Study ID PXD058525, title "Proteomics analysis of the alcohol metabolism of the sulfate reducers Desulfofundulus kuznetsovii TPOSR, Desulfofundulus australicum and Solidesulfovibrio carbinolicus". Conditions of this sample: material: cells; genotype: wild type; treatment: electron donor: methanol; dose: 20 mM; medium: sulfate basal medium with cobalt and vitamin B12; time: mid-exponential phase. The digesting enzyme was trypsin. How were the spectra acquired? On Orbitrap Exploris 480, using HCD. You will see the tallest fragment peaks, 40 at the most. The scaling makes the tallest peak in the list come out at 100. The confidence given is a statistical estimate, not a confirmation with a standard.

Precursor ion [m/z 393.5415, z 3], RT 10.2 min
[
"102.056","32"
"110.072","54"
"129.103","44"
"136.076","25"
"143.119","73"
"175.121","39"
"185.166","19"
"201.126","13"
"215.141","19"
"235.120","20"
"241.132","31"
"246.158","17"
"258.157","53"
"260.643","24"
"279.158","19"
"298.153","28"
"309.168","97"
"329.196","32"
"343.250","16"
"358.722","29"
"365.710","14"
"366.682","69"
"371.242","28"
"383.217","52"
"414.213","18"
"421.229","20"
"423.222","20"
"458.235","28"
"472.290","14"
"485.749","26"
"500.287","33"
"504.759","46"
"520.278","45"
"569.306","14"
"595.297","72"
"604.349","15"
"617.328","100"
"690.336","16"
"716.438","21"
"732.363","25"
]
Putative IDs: {"AVYLHHEPGR": 0.99}
Modifications: none | Molecular formula: C53H79N17O14 | Theoretical neutral mass: 1177.5992 Da | Error: +2.9 ppm | Share of listed intensity explained: 41% | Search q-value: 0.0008 | Protein: Two-component system response regulator (C3Y92_03255, A0A4P6HGP7) | Precursor neutral mass: 1177.603 Da | Stretches of unproven order: A1-V2, P8-G9
Matched peaks:
[
"102.056","32" = imm(E)
"110.072","54" = imm(H)
"129.103","44" = n/a
"136.076","25" = imm(Y)
"143.119","73" = a(2)
"175.121","39" = y(1)
"185.166","19" = n/a
"201.126","13" = n/a
"215.141","19" = n/a
"235.120","20" = n/a
"241.132","31" = n/a
"246.158","17" = n/a
"258.157","53" = n/a
"260.643","24" = n/a
"279.158","19" = n/a
"298.153","28" = y(5)²⁺
"309.168","97" = n/a
"329.196","32" = y(3)
"343.250","16" = n/a
"358.722","29" = n/a
"365.710","14" = n/a
"366.682","69" = y(6)²⁺
"371.242","28" = n/a
"383.217","52" = n/a
"414.213","18" = y(7)-H2O²⁺
"421.229","20" = n/a
"423.222","20" = y(7)²⁺
"458.235","28" = y(4)
"472.290","14" = n/a
"485.749","26" = n/a
"500.287","33" = n/a
"504.759","46" = y(8)²⁺
"520.278","45" = n/a
"569.306","14" = n/a
"595.297","72" = y(5)
"604.349","15" = n/a
"617.328","100" = n/a
"690.336","16" = n/a
"716.438","21" = n/a
"732.363","25" = y(6)
]
Probable second peptide in the scan: TRIESQELPHHAR (4+), giving y(2) 246.158 | b(2) 258.157 | b(3) 371.242 | y(3) 383.217 | b(4) 500.287 | y(4) 520.278 | y(5) 617.328